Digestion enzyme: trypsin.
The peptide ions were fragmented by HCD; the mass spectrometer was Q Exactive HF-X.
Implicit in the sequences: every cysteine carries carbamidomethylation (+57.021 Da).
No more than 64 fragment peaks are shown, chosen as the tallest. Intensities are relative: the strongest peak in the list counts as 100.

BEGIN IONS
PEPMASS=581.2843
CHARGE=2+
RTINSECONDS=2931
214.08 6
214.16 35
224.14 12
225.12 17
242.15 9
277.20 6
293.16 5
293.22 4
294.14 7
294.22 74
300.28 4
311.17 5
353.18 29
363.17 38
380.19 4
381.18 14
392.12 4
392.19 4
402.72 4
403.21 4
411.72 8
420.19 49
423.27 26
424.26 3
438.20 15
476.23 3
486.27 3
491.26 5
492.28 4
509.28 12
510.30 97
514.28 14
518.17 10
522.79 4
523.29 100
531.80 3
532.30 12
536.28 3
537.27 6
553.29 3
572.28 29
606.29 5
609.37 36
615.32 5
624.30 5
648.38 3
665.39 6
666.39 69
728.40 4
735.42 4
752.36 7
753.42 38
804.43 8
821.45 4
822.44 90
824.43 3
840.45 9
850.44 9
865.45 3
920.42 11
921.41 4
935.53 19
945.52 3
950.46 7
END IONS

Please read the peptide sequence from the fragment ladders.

Taking the precursor at m/z 581.2843 with its charge of 2+, we get a neutral mass of 1160.554 Da.

y fragments, read from the C-terminus, starting with one water and one proton (19.018):
y 294.22: +275.20 = a gap that this step does not resolve
y 423.27: +129.05 = E
y 510.30: +87.03 = S
y 609.37: +99.07 = V
y 666.39: +57.02 = G
y 753.42: +87.03 = S
y 920.42: +167.00 = S(+79.97)
From the last y ion to the intact peptide (MH+): 241.14 = a mass that would fit L/I + Q

These singly charged ions give only part of the sequence: <241.14>S[+79.9663]SGVSE<275.20>.

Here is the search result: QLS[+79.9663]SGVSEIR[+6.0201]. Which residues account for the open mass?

- QL: calculated 241.143, observed 241.14
- IR[+6.0201]: calculated 275.205, observed 275.20
Calculated mass 1160.553 Da; observed 1160.554 Da.

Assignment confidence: 0.99
Annotated peaks: 294.22 = y2 +IR[+6.0201]; 423.27 = y3 +E; 510.30 = y4 +S; 609.37 = y5 +V; 666.39 = y6 +G; 753.42 = y7 +S; 920.42 = y8 +S[+79.9663]; 242.15 = b2 +QL; 277.20 = y2-NH3; 648.38 = y6-H2O; 822.44 = y8-H3PO4; 411.72 = y8-H3PO4^2+; 935.53 = y9-H3PO4; 224.14 = b2-H2O; 225.12 = b2-NH3; 311.17 = b3-H3PO4; 392.12 = b3-NH3; 214.16 = a2; 532.30 = p-H3PO4^2+; 572.28 = p-H2O^2+